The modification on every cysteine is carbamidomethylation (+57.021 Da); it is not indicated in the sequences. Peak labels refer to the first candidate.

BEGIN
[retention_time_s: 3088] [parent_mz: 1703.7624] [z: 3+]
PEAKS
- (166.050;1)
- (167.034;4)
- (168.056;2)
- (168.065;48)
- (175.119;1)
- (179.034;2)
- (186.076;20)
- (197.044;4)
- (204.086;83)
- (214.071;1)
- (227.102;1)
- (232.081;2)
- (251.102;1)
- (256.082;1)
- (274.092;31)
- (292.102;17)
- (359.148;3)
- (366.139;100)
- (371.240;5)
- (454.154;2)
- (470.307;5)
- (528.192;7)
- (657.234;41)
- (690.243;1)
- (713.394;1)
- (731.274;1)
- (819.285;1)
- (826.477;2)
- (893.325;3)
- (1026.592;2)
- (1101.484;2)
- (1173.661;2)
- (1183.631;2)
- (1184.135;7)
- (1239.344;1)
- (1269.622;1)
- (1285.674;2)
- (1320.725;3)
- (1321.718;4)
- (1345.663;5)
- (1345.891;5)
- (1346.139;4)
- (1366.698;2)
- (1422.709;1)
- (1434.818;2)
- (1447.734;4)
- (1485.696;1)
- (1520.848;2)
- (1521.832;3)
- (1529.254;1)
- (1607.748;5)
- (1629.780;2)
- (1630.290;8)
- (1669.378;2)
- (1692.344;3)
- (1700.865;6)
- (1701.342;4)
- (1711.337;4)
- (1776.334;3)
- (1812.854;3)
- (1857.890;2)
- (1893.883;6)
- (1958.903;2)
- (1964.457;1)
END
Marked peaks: -
Assignment: none found
Measured neutral mass: 5108.265 Da

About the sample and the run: The sample: material: plasma. Proteins were subjected to digestion with trypsin. Fragmentation type: HCD.